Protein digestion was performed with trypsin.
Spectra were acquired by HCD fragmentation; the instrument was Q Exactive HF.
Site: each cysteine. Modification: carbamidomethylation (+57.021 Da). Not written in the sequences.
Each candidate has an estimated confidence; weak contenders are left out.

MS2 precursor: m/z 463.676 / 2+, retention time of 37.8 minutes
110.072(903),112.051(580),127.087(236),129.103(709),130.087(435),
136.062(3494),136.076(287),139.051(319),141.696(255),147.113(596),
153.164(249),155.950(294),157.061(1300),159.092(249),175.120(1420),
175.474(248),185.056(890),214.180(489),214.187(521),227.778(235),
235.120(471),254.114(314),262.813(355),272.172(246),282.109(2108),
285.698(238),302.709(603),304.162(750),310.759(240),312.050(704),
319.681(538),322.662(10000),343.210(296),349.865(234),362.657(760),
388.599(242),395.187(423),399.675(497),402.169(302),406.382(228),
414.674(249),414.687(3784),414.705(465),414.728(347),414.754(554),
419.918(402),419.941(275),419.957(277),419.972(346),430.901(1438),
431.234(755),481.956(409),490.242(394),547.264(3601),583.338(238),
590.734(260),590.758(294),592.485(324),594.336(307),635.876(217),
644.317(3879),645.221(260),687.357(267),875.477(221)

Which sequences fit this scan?
S(+79.97)DPGWER (confidence 99%)

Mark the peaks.
322.662 y(5)^2+; 644.317 y(5); 414.687 precursor-H3PO4^2+; 547.264 y(4); 282.109 b(3)-H3PO4; 175.120 y(1); 185.056 b(2)-H3PO4; 304.162 y(2); 490.242 y(3); 159.092 W immonium

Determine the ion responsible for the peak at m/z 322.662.
The m/z 322.662 peak is y(5)^2+, meaning the last 5 residues (PGWER), charge 2+.

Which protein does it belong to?
Misshapen-like kinase 1 (MINK1, Q8N4C8), residues 740 to 746.

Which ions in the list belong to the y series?
y1, y2, y3, y4 and y5.

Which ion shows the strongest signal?
That's y(5)^2+ at m/z 322.662, in other words the last 5 residues (PGWER), charge 2+.